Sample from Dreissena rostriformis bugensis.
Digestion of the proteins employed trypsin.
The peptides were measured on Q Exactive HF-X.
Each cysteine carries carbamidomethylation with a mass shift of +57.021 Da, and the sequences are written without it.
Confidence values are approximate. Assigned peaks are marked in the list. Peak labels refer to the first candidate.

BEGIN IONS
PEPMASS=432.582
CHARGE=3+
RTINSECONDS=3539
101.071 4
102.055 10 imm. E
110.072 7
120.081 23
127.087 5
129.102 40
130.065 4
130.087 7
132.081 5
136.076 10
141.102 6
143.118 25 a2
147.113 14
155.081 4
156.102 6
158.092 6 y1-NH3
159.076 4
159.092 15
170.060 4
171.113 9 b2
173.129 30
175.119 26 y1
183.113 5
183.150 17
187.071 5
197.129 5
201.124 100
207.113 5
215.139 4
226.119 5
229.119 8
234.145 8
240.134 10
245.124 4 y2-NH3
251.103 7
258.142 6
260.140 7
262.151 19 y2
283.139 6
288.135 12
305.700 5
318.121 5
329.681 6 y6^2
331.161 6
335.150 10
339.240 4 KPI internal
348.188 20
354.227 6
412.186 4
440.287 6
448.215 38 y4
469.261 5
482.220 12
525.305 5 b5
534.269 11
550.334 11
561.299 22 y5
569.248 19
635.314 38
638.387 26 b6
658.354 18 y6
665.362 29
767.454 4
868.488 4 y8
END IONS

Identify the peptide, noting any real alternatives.
1) GLEKPIPLGESR [high, 99%]